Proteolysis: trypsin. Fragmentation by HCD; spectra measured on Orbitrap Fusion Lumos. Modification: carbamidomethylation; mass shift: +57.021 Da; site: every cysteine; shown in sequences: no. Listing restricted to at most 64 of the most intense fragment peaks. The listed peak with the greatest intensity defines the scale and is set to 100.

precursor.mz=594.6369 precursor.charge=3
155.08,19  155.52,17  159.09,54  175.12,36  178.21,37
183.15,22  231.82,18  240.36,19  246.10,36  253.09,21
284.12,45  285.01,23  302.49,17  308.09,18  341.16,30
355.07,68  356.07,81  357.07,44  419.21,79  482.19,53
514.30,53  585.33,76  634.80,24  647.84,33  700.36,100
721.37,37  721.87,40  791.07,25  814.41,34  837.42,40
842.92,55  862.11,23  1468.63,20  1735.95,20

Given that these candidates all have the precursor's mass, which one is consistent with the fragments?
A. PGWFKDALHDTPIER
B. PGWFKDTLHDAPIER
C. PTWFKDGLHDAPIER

Answer: B, PGWFKDTLHDAPIER. Matched b and y fragment ions: 9 for A, 13 for B and 8 for C.

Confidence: 0.99
Explained peaks: 155.08 is b(2); 159.09 is Imm-W; 175.12 is y(1); 253.09 is int(HD); 284.12 is int(DAP); 341.16 is b(3); 419.21 is y(7)(2+); 514.30 is y(4); 585.33 is y(5); 634.80 is b(11)(2+); 647.84 is y(11)(2+); 700.36 is y(6); 721.37 is y(12)(2+); 721.87 is y(12)(2+) M+1; 814.41 is y(13)(2+); 837.42 is y(7); 842.92 is y(14)(2+)